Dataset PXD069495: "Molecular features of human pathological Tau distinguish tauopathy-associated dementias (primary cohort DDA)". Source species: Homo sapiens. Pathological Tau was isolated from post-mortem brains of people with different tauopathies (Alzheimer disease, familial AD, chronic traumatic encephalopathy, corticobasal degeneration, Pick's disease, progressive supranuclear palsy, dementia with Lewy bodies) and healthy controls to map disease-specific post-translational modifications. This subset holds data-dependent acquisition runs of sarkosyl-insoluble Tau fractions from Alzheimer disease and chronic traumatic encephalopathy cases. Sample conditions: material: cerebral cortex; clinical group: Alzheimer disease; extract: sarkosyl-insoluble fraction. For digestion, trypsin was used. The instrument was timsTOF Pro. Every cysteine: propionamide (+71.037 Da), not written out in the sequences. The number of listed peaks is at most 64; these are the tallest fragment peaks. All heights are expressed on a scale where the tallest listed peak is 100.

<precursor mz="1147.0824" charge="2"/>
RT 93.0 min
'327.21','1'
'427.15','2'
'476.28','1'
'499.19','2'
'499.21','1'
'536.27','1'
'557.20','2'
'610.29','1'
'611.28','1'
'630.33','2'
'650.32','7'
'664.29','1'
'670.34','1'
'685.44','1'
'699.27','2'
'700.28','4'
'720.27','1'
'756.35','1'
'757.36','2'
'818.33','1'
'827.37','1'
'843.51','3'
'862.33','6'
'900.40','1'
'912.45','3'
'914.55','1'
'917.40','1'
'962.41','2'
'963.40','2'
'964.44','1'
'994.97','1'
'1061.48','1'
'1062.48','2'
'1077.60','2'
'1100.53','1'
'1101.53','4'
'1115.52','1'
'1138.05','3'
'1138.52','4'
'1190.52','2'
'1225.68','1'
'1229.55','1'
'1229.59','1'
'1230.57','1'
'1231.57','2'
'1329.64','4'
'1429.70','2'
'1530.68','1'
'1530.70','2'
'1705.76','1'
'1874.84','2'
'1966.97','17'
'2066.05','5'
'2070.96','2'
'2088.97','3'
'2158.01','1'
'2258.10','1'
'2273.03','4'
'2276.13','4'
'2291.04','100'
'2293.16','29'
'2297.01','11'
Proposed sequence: VQVPNCDEIFYAGTGNLLLR (0.90)
Modifications: only the fixed ones | Calculated monoisotopic mass: 2292.1573 Da | Error: -3.1 ppm | Matched intensity: 12% | Organism: Homo sapiens | Neutral mass: 2292.150 Da
Annotation:
ion	m/z
y6+	685.44
y8+	843.51
y9+	914.55
y10+	1077.60
y17+	1966.97
y18+	2066.05
b3+	327.21
b7+	827.37